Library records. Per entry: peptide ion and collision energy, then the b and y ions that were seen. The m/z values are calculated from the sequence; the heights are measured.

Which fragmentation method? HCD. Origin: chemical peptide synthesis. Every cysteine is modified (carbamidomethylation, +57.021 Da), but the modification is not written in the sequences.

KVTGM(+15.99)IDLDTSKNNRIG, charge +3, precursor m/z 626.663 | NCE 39
189.123 = 3 (y2+)
228.171 = 21 (b2+)
267.141 = 4 (b5++)
329.218 = 8 (b3+)
345.224 = 10 (y3+)
351.206 = 13 (y6++)
381.197 = 3 (b7++)
386.240 = 6 (b4+)
394.722 = 10 (y7++)
445.246 = 19 (y8++)
459.267 = 29 (y4+)
502.760 = 13 (y9++)
533.275 = 15 (b5+)
559.302 = 17 (y10++)
573.310 = 100 (y5+)
616.815 = 13 (y11++)
646.359 = 5 (b6+)
673.357 = 16 (y12++)
701.405 = 42 (y6+)
761.386 = 18 (b7+)
775.386 = 6 (y14++)
788.437 = 57 (y7+)
825.909 = 4 (y15++)
875.444 = 4 (y16++)
889.485 = 75 (y8+)
1004.512 = 56 (y9+)
1117.596 = 32 (y10+)
1232.623 = 35 (y11+)
1345.707 = 9 (y12+)

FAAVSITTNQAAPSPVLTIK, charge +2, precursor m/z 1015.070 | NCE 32
147.113 = 10 (y1+)
219.113 = 44 (b2+)
260.197 = 9 (y2+)
290.150 = 65 (b3+)
389.218 = 12 (b4+)
474.329 = 20 (y4+)
476.250 = 10 (b5+)
589.334 = 4 (b6+)
670.450 = 39 (y6+)
757.482 = 3 (y7+)
854.535 = 100 (y8+)
925.572 = 39 (y9+)
996.609 = 39 (y10+)
1124.667 = 9 (y11+)
1175.605 = 3 (b12+)
1238.710 = 16 (y12+)
1339.758 = 16 (y13+)
1440.806 = 27 (y14+)
1640.922 = 12 (y16+)

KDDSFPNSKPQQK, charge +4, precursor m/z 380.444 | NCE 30
147.113 = 23 (y1+)
244.129 = 25 (b2+)
309.507 = 18 (y8+++)
358.208 = 22 (y6++)
415.230 = 26 (y7++)
446.188 = 62 (b4+)
463.756 = 39 (y8++)
500.283 = 100 (y4+)
593.257 = 12 (b5+)
715.410 = 22 (y6+)
829.453 = 26 (y7+)

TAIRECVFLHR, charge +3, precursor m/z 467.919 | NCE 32
156.593 = 4 (y2++)
173.092 = 19 (b2+)
175.119 = 28 (y1+)
213.135 = 4 (y3++)
221.642 = 1 (b4++)
286.176 = 1 (b3+)
286.669 = 5 (y4++)
312.178 = 24 (y2+)
336.203 = 1 (y5++)
366.179 = 5 (b6++)
415.713 = 1 (b7++)
416.218 = 1 (y6++)
425.262 = 38 (y3+)
442.277 = 2 (b4+)
480.740 = 1 (y7++)
558.790 = 15 (y8++)
571.320 = 3 (b5+)
572.330 = 57 (y4+)
615.332 = 100 (y9++)
650.851 = 67 (y10++)
671.399 = 7 (y5+)
731.350 = 23 (b6+)
830.419 = 14 (b7+)
831.429 = 9 (y6+)
960.472 = 5 (y7+)
977.487 = 6 (b8+)
1090.571 = 1 (b9+)

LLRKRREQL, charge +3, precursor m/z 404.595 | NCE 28
132.102 = 28 (y1+)
412.290 = 52 (b6++)
415.254 = 30 (y6++)
476.812 = 36 (b7++)
549.846 = 100 (y8++)

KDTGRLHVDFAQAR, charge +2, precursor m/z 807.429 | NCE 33
175.119 = 12 (y1+)
246.156 = 1 (y2+)
374.215 = 1 (y3+)
445.252 = 2 (y4+)
472.241 = 1 (y8++)
511.773 = 1 (b9++)
558.299 = 3 (b5+)
585.307 = 1 (b10++)
592.320 = 39 (y5+)
606.833 = 1 (y10++)
620.825 = 3 (b11++)
635.344 = 2 (y11++)
671.383 = 2 (b6+)
684.855 = 2 (b12++)
685.868 = 89 (y12++)
707.347 = 4 (y6+)
720.373 = 2 (b13++)
743.381 = 3 (y13++)
806.416 = 4 (y7+)
808.442 = 100 (b7+)
907.511 = 1 (b8+)
943.474 = 6 (y8+)
1022.538 = 22 (b9+)
1056.558 = 7 (y9+)
1169.606 = 1 (b10+)
1212.660 = 1 (y10+)
1240.643 = 1 (b11+)
1439.739 = 2 (b13+)

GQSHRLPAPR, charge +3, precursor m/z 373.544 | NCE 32
175.119 = 97 (y1+)
272.172 = 27 (y2+)
355.227 = 17 (y6++)
423.756 = 16 (y7++)
440.262 = 50 (y4+)
467.272 = 100 (y8++)
553.346 = 16 (y5+)

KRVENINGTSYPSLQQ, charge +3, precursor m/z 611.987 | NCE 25
147.076 = 100 (y1+)
275.135 = 17 (y2+)
388.219 = 4 (y3+)
550.296 = 6 (b10++)
572.304 = 9 (y5+)
631.828 = 31 (b11++)
680.354 = 7 (b12++)
723.870 = 45 (b13++)
735.367 = 3 (y6+)
780.412 = 63 (b14++)
844.442 = 90 (b15++)
1262.649 = 6 (b11+)

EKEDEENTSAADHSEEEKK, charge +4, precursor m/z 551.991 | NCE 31
147.113 = 9 (y1+)
275.208 = 16 (y2+)
443.717 = 14 (y7++)
444.541 = 8 (y12+++)
501.230 = 9 (y8++)
536.749 = 43 (y9++)
572.267 = 79 (y10++)
615.784 = 100 (y11++)
631.257 = 7 (b5+)
666.307 = 44 (y12++)
723.329 = 21 (y13++)
749.368 = 7 (y6+)
760.300 = 10 (b6+)
874.342 = 9 (b7+)

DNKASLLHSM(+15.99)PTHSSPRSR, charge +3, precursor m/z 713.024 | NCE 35
175.119 = 66 (y1+)
230.077 = 41 (b2+)
262.151 = 10 (y2+)
358.172 = 26 (b3+)
413.718 = 24 (y7++)
429.209 = 87 (b4+)
440.238 = 10 (b8++)
512.768 = 63 (y9++)
515.305 = 15 (y4+)
516.241 = 27 (b5+)
586.285 = 18 (y10++)
602.337 = 25 (y5+)
629.325 = 16 (b6+)
629.802 = 55 (y11++)
698.331 = 100 (y12++)
754.873 = 45 (y13++)
811.415 = 29 (y14++)
826.428 = 11 (y7+)
854.931 = 98 (y15++)
890.450 = 98 (y16++)
1024.528 = 22 (y9+)

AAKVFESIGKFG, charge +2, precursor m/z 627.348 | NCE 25
143.081 = 5 (b2+)
223.108 = 41 (y2+)
271.176 = 29 (b3+)
351.203 = 15 (y3+)
370.245 = 77 (b4+)
408.224 = 38 (y4+)
516.298 = 21 (b10++)
517.313 = 22 (b5+)
521.308 = 9 (y5+)
556.311 = 72 (y10++)
589.832 = 86 (b11++)
591.830 = 15 (y11++)
608.340 = 36 (y6+)
646.356 = 26 (b6+)
733.388 = 12 (b7+)
737.383 = 28 (y7+)
846.472 = 39 (b8+)
884.451 = 100 (y8+)
903.493 = 26 (b9+)
983.520 = 63 (y9+)
1031.588 = 36 (b10+)
1111.615 = 7 (y10+)

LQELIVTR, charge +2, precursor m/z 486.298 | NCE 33
175.119 = 18 (y1+)
242.150 = 43 (b2+)
276.167 = 7 (y2+)
371.193 = 15 (b3+)
375.235 = 23 (y3+)
484.277 = 3 (b4+)
488.319 = 26 (y4+)
601.403 = 27 (y5+)
730.446 = 100 (y6+)
858.504 = 12 (y7+)

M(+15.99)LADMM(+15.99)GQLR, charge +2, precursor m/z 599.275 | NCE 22
175.119 = 23 (y1+)
261.127 = 55 (b2+)
288.203 = 17 (y2+)
332.164 = 38 (b3+)
469.215 = 19 (y8++)
473.283 = 21 (y4+)
525.757 = 10 (y9++)
751.359 = 10 (y6+)
866.386 = 68 (y7+)
937.423 = 100 (y8+)
1050.507 = 28 (y9+)

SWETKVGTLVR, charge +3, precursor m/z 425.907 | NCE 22
175.119 = 1 (y1+)
194.139 = 1 (y3++)
244.663 = 1 (y4++)
274.119 = 38 (b2+)
274.187 = 2 (y2+)
316.656 = 1 (b5++)
386.756 = 6 (y7++)
387.271 = 5 (y3+)
403.161 = 2 (b3+)
437.279 = 21 (y8++)
488.319 = 2 (y4+)
501.801 = 100 (y9++)
504.209 = 1 (b4+)
545.341 = 14 (y5+)
594.840 = 8 (y10++)
632.304 = 1 (b5+)
644.409 = 9 (y6+)
772.504 = 1 (y7+)